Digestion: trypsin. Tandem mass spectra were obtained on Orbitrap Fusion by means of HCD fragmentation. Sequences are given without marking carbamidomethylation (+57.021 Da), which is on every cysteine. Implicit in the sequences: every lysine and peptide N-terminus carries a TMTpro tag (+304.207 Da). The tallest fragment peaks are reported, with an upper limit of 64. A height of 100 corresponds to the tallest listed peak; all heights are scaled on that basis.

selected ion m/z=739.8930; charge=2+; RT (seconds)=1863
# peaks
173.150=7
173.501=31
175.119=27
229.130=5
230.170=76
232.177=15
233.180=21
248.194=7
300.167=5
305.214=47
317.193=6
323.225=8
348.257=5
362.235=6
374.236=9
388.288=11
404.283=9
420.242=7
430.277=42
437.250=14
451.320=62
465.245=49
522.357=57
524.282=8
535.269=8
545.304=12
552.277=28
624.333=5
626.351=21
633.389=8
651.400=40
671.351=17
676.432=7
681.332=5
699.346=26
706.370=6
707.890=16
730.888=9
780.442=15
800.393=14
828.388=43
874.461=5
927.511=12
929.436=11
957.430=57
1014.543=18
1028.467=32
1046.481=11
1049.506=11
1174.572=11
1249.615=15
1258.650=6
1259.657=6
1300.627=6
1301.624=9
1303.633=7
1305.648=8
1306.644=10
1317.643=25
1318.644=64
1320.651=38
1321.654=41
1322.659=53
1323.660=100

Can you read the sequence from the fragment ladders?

Precursor record: m/z 739.8930 | charge 2+ | neutral mass 1477.771 Da.

y fragments, read from the C-terminus, starting with one water and one proton (19.018):
y1 451.320: +432.302 = K(+304.21)
y2 522.357: +71.037 = A
y3 651.400: +129.043 = E
y4 780.442: +129.042 = E
y5 927.511: +147.069 = F
y6 1014.543: +87.032 = S
Taking the last y ion from MH+ leaves 464.24 = C(+57.02) with the terminal +304.21

b series from the N-terminal end, starting value H+ (1.007):
b1 465.245: +464.238 = C(+57.02) with the terminal +304.21
b2 552.277: +87.032 = S
b3 699.346: +147.069 = F
b4 828.388: +129.042 = E
b5 957.430: +129.042 = E
b6 1028.467: +71.037 = A
End of the b ladder to MH+ - H2O: 432.30 = K(+304.21)

The spectrum matches CSFEEAK, whose calculated mass is 1477.773 Da.

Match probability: 0.99
Labelled peaks: y1 +K 451.320, y2 +A 522.357, y3 +E 651.400, y4 +E 780.442, y5 +F 927.511, y6 +S 1014.543, b1 +C 465.245, b2 +S 552.277, b3 +F 699.346, b4 +E 828.388, b5 +E 957.430, b6 +A 1028.467, y3-H2O 633.389, b3-H2O 681.332, a1 437.250, a2 524.282, a3 671.351, a4 800.393, a5 929.436, p-H2O^2 730.888, whole tag 305.214